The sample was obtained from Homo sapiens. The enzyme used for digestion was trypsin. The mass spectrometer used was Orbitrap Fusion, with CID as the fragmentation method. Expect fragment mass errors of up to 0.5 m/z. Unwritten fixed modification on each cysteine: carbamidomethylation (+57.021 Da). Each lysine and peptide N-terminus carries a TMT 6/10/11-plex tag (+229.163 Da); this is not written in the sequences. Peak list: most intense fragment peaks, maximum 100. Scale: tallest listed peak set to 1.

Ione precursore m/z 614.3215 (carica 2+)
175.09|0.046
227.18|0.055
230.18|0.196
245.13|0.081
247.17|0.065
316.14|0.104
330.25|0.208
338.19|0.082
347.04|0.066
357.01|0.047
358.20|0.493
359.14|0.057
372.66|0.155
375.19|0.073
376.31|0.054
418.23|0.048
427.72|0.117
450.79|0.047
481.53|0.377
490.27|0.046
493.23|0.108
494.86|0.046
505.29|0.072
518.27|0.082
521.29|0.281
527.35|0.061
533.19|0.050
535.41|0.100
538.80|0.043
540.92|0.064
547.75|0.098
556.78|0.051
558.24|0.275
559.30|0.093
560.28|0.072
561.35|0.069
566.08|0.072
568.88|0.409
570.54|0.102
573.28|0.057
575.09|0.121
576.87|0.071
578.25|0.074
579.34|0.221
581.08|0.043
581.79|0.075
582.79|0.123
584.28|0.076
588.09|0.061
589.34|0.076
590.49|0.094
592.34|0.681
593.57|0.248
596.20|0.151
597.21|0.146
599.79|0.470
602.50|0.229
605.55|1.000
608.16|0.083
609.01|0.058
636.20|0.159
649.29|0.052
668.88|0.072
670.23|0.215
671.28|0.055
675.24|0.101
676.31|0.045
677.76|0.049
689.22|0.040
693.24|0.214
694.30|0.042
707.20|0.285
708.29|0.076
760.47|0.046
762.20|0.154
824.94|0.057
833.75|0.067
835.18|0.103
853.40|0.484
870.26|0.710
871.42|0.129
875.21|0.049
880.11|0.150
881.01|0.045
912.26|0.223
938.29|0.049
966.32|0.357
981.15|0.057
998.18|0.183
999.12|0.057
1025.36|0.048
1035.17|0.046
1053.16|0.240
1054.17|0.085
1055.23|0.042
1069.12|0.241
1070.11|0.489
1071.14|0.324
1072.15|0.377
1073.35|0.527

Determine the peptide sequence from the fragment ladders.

Since the precursor at m/z 614.3215 has charge 2+, its neutral mass is 1226.628 Da.

Starting from water plus a proton (19.018), the y series reads from the C-terminus:
y1 175.09: +156.07 = R
y3 375.19: +200.10 = possibly A + E, or L/I + S, or T + V
y5 636.20: +261.01 = possibly C(+57.02) + T, or F + N, or M(+15.99) + N
y6 707.20: +71.00 = A
y7 870.26: +163.06 = Y
From the end of the y ladder to the whole peptide (MH+): 357.38 = Q with the terminal +229.16

b ions in order from the N-terminus, measured from a proton (1.007):
b1 358.20: +357.19 = Q with the terminal +229.16
b2 521.29: +163.09 = Y
b3 592.34: +71.05 = A
b4 693.24: +100.90 = T
b5 853.40: +160.16 = C(+57.02)
b6 966.32: +112.92 = L/I
Mass difference, last b ion to MH+ minus H2O: 243.31 = possibly D + Q, or E + N, or G + W, or R + S

Joining the ladders at b 966.32 and y 175.09: 87.23 = S

The matching peptide is QYATCLSR; 1226.628 Da is its calculated mass. The masses do not tell L from I, so that choice is not read from the ladders.

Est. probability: 99%
Ion assignments: 175.09 is y1+ | 375.19 is y3+ | 636.20 is y5+ | 707.20 is y6+ | 870.26 is y7+ | 358.20 is b1+ | 521.29 is b2+ | 592.34 is b3+ | 693.24 is b4+ | 853.40 is b5+ | 966.32 is b6+ | 357.01 is y3-H2O+ | 689.22 is y6-H2O+ | 575.09 is b3-NH3+ | 675.24 is b4-H2O+ | 835.18 is b5-H2O+ | 330.25 is a1+ | 493.23 is a2+ | 605.55 is parent-H2O++ | 359.14 is b1+ isotope | 694.30 is b4+ isotope | 708.29 is y6+ isotope | 871.42 is y7+ isotope